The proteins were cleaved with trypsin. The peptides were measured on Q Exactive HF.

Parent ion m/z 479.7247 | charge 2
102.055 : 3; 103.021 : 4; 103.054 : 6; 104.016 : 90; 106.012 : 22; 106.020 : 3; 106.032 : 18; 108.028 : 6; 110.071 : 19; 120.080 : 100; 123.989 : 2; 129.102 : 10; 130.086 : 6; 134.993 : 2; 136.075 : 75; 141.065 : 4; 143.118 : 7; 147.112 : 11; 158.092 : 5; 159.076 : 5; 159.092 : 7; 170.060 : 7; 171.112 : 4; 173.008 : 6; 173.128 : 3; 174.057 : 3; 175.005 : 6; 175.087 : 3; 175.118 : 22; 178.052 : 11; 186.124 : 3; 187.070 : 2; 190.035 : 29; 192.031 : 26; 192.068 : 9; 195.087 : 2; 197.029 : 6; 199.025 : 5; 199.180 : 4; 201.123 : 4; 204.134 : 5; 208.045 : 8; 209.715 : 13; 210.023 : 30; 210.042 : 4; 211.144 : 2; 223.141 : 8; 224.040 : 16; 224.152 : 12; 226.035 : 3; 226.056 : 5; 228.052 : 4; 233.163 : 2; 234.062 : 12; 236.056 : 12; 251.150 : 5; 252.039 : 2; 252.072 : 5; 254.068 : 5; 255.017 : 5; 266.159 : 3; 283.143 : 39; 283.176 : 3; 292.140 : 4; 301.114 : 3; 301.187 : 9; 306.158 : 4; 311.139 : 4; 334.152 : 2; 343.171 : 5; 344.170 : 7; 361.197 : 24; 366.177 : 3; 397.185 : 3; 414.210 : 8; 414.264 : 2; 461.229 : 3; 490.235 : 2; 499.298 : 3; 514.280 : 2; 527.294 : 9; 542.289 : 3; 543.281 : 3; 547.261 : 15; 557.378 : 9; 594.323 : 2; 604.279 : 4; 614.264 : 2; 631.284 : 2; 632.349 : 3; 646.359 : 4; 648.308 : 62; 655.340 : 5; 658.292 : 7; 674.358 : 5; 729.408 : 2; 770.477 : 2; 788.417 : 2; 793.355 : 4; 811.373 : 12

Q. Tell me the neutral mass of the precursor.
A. 957.435 Da, found by subtracting 1.00728 from the m/z and multiplying the difference by 2.

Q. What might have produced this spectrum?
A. FYTGEWR, firm

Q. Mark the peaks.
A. 102.06 imm(E); 120.08 imm(F); 136.08 imm(Y); 158.09 y1-17; 159.09 imm(W); 175.12 y1; 283.14 a2; 311.14 b2; 344.17 y2-17; 361.20 y2; 397.19 y6-18^2+; 490.24 y3; 547.26 y4; 631.28 y5-17; 648.31 y5; 793.36 y6-18; 811.37 y6

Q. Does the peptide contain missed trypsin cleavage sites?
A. No, none.

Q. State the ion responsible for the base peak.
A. The ion imm(F) accounts for m/z 120.080: the immonium ion of phenylalanine.